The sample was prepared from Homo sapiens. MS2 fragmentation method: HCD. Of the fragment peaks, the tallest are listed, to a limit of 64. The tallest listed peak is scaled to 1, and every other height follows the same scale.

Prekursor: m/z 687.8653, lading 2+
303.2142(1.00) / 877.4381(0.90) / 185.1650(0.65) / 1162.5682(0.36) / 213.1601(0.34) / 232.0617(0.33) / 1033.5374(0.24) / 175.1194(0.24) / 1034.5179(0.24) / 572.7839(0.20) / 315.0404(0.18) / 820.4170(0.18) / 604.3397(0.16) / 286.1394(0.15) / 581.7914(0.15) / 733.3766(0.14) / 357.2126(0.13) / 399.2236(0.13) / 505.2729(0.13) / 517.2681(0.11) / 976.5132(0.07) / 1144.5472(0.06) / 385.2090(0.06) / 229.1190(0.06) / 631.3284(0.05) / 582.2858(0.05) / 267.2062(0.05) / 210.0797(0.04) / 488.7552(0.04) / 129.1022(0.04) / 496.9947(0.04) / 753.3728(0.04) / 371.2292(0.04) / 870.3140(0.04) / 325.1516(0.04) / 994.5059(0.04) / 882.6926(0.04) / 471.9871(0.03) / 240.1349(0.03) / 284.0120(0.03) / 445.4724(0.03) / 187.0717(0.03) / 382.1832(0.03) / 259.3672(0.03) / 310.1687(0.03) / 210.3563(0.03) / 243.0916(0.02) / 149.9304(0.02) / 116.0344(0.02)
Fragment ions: 175.1194 y1, 185.1650 a2, 187.0717 int EG, 213.1601 b2, 229.1190 int VE, 286.1394 int VEG, 303.2142 y2, 371.2292 a4, 385.2090 int VEGV, 399.2236 b4, 488.7552 y9(2+), 505.2729 y4, 517.2681 y10(2+), 572.7839 y11-H2O(2+), 581.7914 y11(2+), 604.3397 y5, 631.3284 y12(2+), 733.3766 y6, 753.3728 b8-H2O, 820.4170 y7, 877.4381 y8, 976.5132 y9, 1033.5374 y10, 1144.5472 y11-H2O, 1162.5682 y11
Assignment: IVEGVGSEVSDKR, 99%
Modified residues: none | Theoretical neutral mass: 1373.7151 Da | Matched intensity: 78% | Bond coverage: 11 of 12